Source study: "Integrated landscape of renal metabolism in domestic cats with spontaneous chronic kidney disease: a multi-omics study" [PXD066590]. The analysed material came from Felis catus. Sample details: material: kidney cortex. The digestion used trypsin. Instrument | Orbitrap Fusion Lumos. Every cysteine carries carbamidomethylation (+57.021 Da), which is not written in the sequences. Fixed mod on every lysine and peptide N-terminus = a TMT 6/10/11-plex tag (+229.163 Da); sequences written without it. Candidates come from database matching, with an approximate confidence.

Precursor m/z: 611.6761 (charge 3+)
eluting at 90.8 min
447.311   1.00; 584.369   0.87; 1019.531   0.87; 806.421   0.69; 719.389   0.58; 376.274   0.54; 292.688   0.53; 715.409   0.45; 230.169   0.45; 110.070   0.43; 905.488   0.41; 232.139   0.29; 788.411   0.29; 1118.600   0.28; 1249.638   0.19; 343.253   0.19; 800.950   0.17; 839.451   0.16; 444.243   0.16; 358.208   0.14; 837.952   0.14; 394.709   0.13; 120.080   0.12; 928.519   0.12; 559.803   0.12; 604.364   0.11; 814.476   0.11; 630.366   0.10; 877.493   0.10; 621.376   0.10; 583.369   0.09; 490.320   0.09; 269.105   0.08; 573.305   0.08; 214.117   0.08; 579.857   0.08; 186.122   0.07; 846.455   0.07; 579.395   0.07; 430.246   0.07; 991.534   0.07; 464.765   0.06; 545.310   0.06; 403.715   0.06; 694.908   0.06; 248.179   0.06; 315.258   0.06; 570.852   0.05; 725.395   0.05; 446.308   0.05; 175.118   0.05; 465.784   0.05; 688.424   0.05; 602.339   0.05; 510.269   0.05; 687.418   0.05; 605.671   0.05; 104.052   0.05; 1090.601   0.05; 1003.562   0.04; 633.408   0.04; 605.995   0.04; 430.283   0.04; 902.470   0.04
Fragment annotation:
376.274 y1 +K
447.311 y2 +A
584.369 y3 +H
292.688 y3^2
715.409 y4 +M
358.208 y4^2
814.476 y5 +V
928.519 y6 +N
464.765 y6^2
343.253 b1 +I
490.320 b2 +F
604.364 b3 +N
719.389 b4 +D
806.421 b5 +S
905.488 b6 +V
1019.531 b7 +N
1118.600 b8 +V
1249.638 b9 +M
430.283 y2-NH3
788.411 b5-H2O
315.258 a1
877.493 a6
991.534 a7
1090.601 a8
605.671 p-H2O^3
605.995 p-NH3^3
186.122 VN-CO internal
214.117 VN internal
269.105 MH internal
104.052 immonium M
110.070 immonium H
120.080 immonium F
230.169 tag ion
Best hit: IFNDSVNVMHAK
P(correct): 99%
Lower-ranked matches: none close
Mods: only the fixed ones; Calculated monoisotopic mass: 1832.0020 Da; Explained intensity: 78%; Bond coverage: 11 of 11; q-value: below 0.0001; Source protein: Cytochrome P450 family 4 subfamily F member 3 (CYP4F3, A0ABI8AG90); Position in protein: 164-175; Neutral mass: 1832.006 Da